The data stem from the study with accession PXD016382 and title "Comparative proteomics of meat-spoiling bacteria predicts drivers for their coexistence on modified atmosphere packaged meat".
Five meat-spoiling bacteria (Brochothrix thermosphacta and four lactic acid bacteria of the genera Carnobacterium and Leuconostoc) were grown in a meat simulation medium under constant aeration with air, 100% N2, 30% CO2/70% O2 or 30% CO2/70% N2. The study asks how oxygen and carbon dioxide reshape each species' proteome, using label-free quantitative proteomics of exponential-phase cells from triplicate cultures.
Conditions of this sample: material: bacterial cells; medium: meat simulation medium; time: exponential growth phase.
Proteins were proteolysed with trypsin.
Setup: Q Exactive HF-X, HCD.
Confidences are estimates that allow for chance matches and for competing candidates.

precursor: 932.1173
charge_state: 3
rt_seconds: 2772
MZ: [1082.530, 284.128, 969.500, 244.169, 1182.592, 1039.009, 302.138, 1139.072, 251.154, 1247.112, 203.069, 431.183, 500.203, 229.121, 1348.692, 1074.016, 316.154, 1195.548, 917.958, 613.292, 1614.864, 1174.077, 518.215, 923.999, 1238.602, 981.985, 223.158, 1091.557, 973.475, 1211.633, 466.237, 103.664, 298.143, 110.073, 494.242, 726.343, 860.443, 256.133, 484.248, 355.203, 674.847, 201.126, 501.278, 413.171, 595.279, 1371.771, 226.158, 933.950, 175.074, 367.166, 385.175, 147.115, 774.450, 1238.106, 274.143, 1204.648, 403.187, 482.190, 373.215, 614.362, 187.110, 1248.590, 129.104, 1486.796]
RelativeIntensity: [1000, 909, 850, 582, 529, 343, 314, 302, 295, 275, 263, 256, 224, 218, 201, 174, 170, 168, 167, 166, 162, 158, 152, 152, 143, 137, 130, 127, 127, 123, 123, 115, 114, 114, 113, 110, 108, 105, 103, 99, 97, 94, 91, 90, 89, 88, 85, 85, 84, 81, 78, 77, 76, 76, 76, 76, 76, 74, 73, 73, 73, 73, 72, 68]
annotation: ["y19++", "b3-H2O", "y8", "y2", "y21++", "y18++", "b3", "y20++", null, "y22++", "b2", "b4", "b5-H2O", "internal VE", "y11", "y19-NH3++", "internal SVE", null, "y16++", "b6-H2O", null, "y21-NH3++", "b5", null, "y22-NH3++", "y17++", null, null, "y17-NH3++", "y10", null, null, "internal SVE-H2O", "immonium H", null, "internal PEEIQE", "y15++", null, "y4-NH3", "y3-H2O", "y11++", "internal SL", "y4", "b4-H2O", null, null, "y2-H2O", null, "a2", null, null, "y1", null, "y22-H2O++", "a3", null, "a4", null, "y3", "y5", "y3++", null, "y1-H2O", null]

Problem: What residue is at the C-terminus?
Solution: It is lysine (K).

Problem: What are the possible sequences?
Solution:
  DSVESLSNQDNSAVHEIPEEIQEPK | near certain
Apparently also in the isolation window: HLQDGQAELVLQEASVK (2+), giving b2 251.154, b4 494.242, y7 774.450, b10 1091.557, b11 1204.648, y13 1371.771, y14 1486.796, y15 1614.864